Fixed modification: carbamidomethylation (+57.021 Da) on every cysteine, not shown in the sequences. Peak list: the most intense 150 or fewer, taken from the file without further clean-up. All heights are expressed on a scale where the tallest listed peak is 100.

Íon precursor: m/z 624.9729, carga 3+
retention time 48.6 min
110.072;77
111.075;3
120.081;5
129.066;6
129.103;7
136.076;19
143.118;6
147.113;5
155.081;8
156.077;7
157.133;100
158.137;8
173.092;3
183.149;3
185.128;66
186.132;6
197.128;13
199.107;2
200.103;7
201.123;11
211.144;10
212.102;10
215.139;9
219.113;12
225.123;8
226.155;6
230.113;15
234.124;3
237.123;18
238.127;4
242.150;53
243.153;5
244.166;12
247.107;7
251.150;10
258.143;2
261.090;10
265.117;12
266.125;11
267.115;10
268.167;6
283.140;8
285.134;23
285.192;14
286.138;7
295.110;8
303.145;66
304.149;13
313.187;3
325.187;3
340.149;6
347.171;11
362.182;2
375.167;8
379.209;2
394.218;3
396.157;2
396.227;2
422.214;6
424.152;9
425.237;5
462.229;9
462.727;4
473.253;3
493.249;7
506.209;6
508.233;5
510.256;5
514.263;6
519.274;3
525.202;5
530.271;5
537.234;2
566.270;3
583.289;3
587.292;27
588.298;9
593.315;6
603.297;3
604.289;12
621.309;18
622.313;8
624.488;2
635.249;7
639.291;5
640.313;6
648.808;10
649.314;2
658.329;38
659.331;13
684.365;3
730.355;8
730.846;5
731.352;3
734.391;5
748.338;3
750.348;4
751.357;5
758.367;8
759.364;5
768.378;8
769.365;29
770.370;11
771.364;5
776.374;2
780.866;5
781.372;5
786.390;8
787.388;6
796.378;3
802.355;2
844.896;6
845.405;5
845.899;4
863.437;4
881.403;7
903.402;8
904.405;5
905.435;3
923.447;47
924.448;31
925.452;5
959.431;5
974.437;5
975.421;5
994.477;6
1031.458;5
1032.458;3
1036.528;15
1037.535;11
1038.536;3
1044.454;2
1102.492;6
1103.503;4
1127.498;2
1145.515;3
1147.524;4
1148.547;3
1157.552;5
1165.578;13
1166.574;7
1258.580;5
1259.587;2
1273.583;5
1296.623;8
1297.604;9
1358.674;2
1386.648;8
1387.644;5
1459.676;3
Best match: LAGATYMEIHQAGGGIHF [0.99]
Molecular formula: C84H125N23O24S | Precursor mass error: -1.1 ppm | Intensity explained: 68% | Organism: Homo sapiens | Measured neutral mass: 1871.897 Da | Order not shown by the fragments: L1-A2, G15-I16, H17-F18
Ions assigned:
303.145 → y2
473.253 → y4
530.271 → y5
587.292 → y6
658.329 → y7
786.390 → y8
923.447 → y9
462.229 → y9++
1036.528 → y10
1165.578 → y11
583.289 → y11++
1296.623 → y12
648.808 → y12++
1459.676 → y13
780.866 → y14++
844.896 → y16++
185.128 → b2
242.150 → b3
313.187 → b4
285.134 → y2-H2O
769.365 → y8-NH3
510.256 → y10-NH3++
1148.547 → y11-NH3
396.227 → b5-H2O
157.133 → a2
285.192 → a4
129.066 → internal AG
155.081 → internal AT-H2O
173.092 → internal AT
200.103 → internal QA
212.102 → internal GAT-H2O
230.113 → internal GAT
237.123 → internal TY-CO
247.107 → internal TY-H2O
251.150 → internal IH
261.090 → internal ME
265.117 → internal TY
266.125 → internal HQ
267.115 → internal YM-CO
295.110 → internal YM
379.209 → internal IHQ
396.157 → internal TYM
424.152 → internal YME
525.202 → internal TYME
537.234 → internal YMEI
110.072 → H immonium
120.081 → F immonium
136.076 → Y immonium
111.075 → H immonium iso1
158.137 → a2 iso1
186.132 → b2 iso1
238.127 → internal TY-CO iso1
243.153 → b3 iso1
286.138 → y2-H2O iso1
304.149 → y2 iso1
462.727 → y9++ iso1
588.298 → y6 iso1
649.314 → y12++ iso1
659.331 → y7 iso1
770.370 → y8-NH3 iso1
781.372 → y14++ iso1
787.388 → y8 iso1
845.405 → y16++ iso1
845.899 → y16++ iso2
924.448 → y9 iso1
925.452 → y9 iso2
1037.535 → y10 iso1
1038.536 → y10 iso2
1166.574 → y11 iso1

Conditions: The sample analysed here came from Homo sapiens. Fragmentation mode: HCD.